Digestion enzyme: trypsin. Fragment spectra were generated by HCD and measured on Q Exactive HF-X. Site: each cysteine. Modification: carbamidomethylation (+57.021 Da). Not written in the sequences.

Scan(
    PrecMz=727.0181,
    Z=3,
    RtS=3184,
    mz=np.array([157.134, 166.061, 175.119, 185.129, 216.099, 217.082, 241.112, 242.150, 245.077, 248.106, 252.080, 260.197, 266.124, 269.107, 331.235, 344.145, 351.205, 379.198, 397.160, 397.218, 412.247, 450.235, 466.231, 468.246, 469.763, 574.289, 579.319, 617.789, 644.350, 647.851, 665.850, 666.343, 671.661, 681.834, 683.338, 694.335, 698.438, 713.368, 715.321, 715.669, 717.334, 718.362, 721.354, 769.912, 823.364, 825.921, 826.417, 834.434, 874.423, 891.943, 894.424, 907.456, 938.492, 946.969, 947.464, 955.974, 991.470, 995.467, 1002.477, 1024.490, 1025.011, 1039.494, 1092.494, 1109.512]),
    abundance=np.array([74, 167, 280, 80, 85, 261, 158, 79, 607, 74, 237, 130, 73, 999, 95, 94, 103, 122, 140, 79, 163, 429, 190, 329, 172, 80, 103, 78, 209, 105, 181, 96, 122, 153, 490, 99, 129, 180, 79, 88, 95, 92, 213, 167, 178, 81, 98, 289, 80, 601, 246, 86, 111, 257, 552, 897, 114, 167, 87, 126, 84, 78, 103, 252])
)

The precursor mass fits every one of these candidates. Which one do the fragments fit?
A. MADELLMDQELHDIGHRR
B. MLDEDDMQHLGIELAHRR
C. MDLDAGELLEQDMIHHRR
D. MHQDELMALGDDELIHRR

D, which is MHQDELMALGDDELIHRR. The b and y ions that match come to 2 for A, 2 for B, 2 for C and 12 for D.

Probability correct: 99%
Annotation:
175.12,y1
412.25,y6(2+)
469.76,y7(2+)
647.85,y11(2+)
713.37,y12(2+)
769.91,y13(2+)
834.43,y14(2+)
891.94,y15(2+)
955.97,y16(2+)
1024.49,y17(2+)
683.34,y17(3+)
269.11,b2
397.16,b3
825.92,y14-NH3(2+)
946.97,y16-H2O(2+)
947.46,y16-NH3(2+)
241.11,a2
157.13,int(AL-CO)
185.13,int(AL)
217.08,int(DE-CO)
242.15,int(ALG)
245.08,int(DE)
266.12,int(HQ)
826.42,y14-NH3(2+) iso1